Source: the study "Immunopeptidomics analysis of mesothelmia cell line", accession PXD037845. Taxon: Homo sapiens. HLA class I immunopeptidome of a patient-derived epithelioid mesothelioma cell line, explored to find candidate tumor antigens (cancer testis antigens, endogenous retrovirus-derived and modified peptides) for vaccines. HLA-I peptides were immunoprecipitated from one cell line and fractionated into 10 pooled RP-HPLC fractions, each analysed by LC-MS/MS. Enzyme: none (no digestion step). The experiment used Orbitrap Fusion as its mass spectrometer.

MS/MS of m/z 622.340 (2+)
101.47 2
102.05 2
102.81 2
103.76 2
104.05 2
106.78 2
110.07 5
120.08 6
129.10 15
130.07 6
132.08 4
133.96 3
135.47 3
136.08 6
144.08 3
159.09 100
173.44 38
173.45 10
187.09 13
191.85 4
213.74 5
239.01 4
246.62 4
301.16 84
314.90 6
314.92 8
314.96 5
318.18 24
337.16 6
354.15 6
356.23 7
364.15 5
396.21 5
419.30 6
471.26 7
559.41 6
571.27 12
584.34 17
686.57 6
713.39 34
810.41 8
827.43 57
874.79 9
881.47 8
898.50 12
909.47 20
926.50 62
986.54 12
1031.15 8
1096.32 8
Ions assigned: {"y2 +WL": 318.18, "b3 +KQV": 356.23, "b4 +D": 471.26, "b5 +L": 584.34, "b6 +E": 713.39, "b7 +N": 827.43, "b8 +V": 926.50, "b7-NH3": 810.41, "b8-NH3": 909.47, "a8": 898.50, "Imm-E": 102.05, "Imm-W": 159.09}
Best hit: KQVDLENVWL
Reliability: 99%
Not ruled out: n/a
Mods: none | Molecular formula: C57H90N14O17 | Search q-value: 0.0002 | Organism: Homo sapiens | Measured neutral mass: 1242.665 Da | Residues whose order the peaks leave open: K1-V3, W9-L10